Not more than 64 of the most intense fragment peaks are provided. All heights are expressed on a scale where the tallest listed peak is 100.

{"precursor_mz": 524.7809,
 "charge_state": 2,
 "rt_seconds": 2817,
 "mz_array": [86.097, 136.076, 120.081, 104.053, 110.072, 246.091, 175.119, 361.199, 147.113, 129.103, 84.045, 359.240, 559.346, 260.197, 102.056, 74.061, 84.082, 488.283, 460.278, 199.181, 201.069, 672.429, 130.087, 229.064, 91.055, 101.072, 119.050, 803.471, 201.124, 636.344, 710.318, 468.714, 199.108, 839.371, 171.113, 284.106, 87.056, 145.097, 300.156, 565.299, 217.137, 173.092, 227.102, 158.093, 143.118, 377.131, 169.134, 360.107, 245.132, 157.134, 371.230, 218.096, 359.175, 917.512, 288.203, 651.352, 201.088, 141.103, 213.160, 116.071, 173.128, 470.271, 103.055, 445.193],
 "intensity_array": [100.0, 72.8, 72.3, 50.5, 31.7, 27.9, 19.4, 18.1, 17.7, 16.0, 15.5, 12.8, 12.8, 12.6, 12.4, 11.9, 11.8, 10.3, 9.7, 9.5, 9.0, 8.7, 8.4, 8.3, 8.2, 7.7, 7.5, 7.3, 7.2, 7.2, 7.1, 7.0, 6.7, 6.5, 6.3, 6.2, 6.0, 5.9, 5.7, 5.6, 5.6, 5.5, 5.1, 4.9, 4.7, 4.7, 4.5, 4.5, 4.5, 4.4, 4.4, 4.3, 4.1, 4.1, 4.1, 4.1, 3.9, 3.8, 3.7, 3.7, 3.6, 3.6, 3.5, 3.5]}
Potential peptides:
1. MNMLVAELK 0.99
PTMs: none
Calculated monoisotopic mass: 1047.5457 Da
Precursor error: +1.5 ppm
Order not shown by the fragments: A6-E7
Labelled peaks:
m/z 84.045: Imm-E-H2O
m/z 84.082: Imm-K-NH3
m/z 86.097: Imm-L/I
m/z 87.056: Imm-N
m/z 102.056: Imm-E
m/z 104.053: Imm-M
m/z 129.103: y1-H2O
m/z 130.087: y1-NH3
m/z 147.113: y1
m/z 218.096: a2
m/z 229.064: b2-NH3
m/z 246.091: b2
m/z 260.197: y2
m/z 300.156: int VAE
m/z 359.175: int NML
m/z 360.107: b3-NH3
m/z 371.230: y3-H2O
m/z 377.131: b3
m/z 460.278: y4
m/z 559.346: y5
m/z 672.429: y6
m/z 803.471: y7
m/z 917.512: y8

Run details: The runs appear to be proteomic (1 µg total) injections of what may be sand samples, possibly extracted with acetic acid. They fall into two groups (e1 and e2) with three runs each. Digestion protease: trypsin. The technique used to fragment the peptides was HCD.